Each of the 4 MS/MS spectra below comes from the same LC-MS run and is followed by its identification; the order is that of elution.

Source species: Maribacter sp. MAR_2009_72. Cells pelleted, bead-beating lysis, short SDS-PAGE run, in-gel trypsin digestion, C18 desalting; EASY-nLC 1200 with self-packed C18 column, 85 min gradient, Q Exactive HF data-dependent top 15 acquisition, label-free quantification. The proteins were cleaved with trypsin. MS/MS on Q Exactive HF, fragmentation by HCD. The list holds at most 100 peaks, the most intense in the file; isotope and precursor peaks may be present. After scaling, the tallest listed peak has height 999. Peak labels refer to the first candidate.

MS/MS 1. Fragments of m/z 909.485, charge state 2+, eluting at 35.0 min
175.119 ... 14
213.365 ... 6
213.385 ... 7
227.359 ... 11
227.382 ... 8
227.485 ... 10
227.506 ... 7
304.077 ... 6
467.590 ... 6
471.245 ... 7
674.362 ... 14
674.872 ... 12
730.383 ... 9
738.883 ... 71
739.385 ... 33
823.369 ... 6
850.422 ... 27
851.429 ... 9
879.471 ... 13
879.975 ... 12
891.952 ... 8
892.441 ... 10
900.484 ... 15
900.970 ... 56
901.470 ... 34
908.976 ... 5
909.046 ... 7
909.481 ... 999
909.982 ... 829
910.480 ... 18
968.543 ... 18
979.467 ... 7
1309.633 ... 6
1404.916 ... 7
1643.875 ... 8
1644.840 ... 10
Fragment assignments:
y1 +R: 175.119
y9: 850.422
y10 +E: 979.467
y13 2+ +IVR: 674.362
y14 2+ +E: 738.883
b4: 471.245
b8: 968.543
b16: 1643.875
y14-NH3 2+: 730.383
precursor-H2O 2+: 900.484
precursor-NH3 2+: 900.970
precursor 2+: 909.481
y14 2+ isotope: 739.385
y9 isotope: 851.429
precursor-NH3 2+ isotope: 901.470
precursor 2+ isotope: 909.982
precursor 2+ 2nd isotope: 910.480
Candidate peptides:
1) LIDEIVREPAGGAHANR	high
Monoisotopic mass: 1816.9544 Da
Share of listed intensity explained: 93%
Protein match: Acetyl-coenzyme A carboxylase carboxyl transferase subunit alpha (accA, A0ABU7J0Z3)

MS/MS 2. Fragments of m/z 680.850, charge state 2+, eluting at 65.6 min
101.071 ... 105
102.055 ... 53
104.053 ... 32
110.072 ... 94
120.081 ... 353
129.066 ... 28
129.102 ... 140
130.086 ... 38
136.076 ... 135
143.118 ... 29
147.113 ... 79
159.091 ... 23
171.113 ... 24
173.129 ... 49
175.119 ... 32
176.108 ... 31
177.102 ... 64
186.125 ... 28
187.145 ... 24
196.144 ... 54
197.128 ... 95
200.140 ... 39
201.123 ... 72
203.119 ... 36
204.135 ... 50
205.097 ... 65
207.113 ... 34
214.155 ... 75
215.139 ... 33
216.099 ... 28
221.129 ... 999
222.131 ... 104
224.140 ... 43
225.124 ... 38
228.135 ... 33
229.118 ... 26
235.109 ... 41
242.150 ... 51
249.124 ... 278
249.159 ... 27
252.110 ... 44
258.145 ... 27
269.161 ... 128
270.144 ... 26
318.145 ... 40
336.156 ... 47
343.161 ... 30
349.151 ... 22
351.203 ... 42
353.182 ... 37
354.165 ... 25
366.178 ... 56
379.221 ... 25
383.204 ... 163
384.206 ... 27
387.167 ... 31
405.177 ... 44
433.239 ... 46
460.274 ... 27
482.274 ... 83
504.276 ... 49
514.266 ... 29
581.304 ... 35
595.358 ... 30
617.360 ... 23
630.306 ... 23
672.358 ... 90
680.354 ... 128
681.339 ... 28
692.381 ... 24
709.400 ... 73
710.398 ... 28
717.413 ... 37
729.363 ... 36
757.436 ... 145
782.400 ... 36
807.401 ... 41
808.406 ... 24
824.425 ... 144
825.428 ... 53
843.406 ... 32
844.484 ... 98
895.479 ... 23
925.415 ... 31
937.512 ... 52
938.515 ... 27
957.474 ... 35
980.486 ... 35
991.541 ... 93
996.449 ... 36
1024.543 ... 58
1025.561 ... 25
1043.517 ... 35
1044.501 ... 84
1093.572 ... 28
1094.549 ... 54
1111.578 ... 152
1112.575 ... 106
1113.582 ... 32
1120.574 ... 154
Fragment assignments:
y1 +K: 147.113
y2 +G: 204.135
y3 +F: 351.203
y4 +Y: 514.266
y6 +NT: 729.363
y7 +N: 843.406
y9 +SL: 1043.517
b2 +FG: 205.097
y1-H2O: 129.102
y1-NH3: 130.086
y2-H2O: 186.125
a2: 177.102
immonium F: 120.081
immonium Y: 136.076
Candidate peptides:
1) FGISLNNTYFGK	high
Monoisotopic mass: 1359.6823 Da
Share of listed intensity explained: 17%
Further peaks fit a co-eluting peptide: TFSSIDNLVNHL [z=2] - b2 249.124, y2 269.161, b3 336.156, y3 383.204, y4 482.274, y5 595.358, y6 709.400, y7 824.425, y8 937.512, y9 1024.543, y10 1111.578

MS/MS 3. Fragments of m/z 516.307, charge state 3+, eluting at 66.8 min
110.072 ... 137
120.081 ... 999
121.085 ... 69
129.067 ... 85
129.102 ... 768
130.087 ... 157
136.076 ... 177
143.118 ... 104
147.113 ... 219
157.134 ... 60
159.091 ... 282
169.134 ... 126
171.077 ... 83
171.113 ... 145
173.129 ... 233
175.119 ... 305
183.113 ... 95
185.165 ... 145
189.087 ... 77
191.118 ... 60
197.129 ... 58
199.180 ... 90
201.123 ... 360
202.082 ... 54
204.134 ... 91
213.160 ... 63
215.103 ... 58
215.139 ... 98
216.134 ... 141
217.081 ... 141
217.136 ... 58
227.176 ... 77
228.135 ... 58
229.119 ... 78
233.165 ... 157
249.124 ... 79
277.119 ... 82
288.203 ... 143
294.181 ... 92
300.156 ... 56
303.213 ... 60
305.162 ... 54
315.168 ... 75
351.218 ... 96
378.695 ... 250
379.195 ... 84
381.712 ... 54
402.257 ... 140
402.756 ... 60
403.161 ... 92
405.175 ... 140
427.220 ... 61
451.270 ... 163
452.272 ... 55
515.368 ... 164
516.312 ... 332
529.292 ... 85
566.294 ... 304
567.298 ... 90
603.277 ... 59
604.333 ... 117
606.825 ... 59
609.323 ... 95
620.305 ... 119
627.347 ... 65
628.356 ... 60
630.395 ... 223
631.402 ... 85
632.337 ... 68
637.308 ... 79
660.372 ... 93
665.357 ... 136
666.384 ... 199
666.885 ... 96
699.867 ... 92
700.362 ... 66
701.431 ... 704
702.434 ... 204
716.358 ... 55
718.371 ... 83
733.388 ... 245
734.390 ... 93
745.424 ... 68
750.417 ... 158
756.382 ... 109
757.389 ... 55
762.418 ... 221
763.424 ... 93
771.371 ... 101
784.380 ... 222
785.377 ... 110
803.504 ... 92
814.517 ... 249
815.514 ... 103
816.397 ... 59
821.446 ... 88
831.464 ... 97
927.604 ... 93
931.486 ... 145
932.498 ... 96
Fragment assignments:
y1 +R: 175.119
y2 +K: 303.213
y5 +DLV: 630.395
y6 +A: 701.431
y6 2+: 351.218
y7 +I: 814.517
y8 +L: 927.604
y11 2+ +FEQ: 666.384
b2 +SK: 216.134
b5 +FEQ: 620.305
b6 +L: 733.388
b5-NH3: 603.277
b6-NH3: 716.358
IAD internal: 300.156
FEQ internal: 405.175
immonium F: 120.081
immonium F isotope: 121.085
y5 isotope: 631.402
y11 2+ isotope: 666.885
y6 isotope: 702.434
b6 isotope: 734.390
y7 isotope: 815.514
Candidate peptides:
1) SKFEQLIADLVKR	high
Monoisotopic mass: 1545.8879 Da
Share of listed intensity explained: 31%

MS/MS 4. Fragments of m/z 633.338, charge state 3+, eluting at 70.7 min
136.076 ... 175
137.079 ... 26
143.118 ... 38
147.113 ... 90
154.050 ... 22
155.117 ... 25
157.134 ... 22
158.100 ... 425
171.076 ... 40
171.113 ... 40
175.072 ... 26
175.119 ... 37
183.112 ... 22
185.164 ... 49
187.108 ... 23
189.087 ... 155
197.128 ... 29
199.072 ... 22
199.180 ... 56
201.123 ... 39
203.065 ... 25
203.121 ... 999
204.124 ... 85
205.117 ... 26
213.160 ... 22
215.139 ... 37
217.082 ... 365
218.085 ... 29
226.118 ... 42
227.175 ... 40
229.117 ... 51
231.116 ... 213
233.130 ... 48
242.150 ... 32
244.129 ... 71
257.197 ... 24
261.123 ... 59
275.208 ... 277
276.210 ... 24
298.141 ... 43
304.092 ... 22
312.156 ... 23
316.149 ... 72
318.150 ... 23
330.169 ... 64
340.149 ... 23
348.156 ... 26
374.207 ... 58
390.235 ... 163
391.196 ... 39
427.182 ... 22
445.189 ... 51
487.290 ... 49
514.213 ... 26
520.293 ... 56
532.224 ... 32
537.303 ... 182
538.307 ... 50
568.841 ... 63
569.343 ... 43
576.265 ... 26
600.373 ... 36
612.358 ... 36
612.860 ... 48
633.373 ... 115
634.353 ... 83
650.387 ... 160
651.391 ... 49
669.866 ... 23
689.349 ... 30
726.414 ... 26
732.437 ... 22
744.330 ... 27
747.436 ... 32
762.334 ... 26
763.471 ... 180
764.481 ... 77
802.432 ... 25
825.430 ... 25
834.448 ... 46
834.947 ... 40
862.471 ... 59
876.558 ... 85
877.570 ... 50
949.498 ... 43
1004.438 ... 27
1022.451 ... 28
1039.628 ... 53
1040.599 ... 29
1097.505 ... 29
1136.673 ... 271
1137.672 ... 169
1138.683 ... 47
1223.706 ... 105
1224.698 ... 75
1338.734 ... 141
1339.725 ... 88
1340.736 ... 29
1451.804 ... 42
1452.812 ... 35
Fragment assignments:
y1 +K: 147.113
y2 +K: 275.208
y3 +D: 390.235
y4 +F: 537.303
y5 +L: 650.387
y6 +L: 763.471
y7 +I: 876.558
y8 +Y: 1039.628
y9 +P: 1136.673
y9 2+: 568.841
y10 +S: 1223.706
y10 2+: 612.358
y11 +D: 1338.734
y11 2+: 669.866
y12 +L: 1451.804
y12 2+: 726.414
y14 2+ +SE: 834.448
b2 +MV: 231.116
b3 +S: 318.150
b7: 762.334
b9 +PY: 1022.451
y2-H2O: 257.197
y3-NH3 2+: 187.108
b7-H2O: 744.330
b9-H2O: 1004.438
a2: 203.121
precursor 2+: 949.498
DS-CO internal: 175.072
SE-CO internal: 189.087
SE-H2O internal: 199.072
IL-CO internal: 199.180
LD-CO internal: 201.123
DS internal: 203.065
SE internal: 217.082
IL internal: 227.175
LD internal: 229.117
PY-CO internal: 233.130
DK internal: 244.129
PY internal: 261.123
VSE-H2O internal: 298.141
SEL-H2O internal: 312.156
VSE internal: 316.149
SEL internal: 330.169
SPY internal: 348.156
PYI internal: 374.207
FDK internal: 391.196
PYIL internal: 487.290
PYILL internal: 600.373
immonium Y: 136.076
immonium Y isotope: 137.079
a2 isotope: 204.124
SE internal isotope: 218.085
y2 isotope: 276.210
y4 isotope: 538.307
y9 2+ isotope: 569.343
y10 2+ isotope: 612.860
y5 isotope: 651.391
y6 isotope: 764.481
y14 2+ isotope: 834.947
y9 isotope: 1137.672
y9 2nd isotope: 1138.683
y12 isotope: 1452.812
Candidate peptides:
1) MVSELDSPYILLFDKK	very high
Monoisotopic mass: 1896.9907 Da
Share of listed intensity explained: 75%
Protein match: Chaperonin GroEL (groEL, A0ABY0TZC6)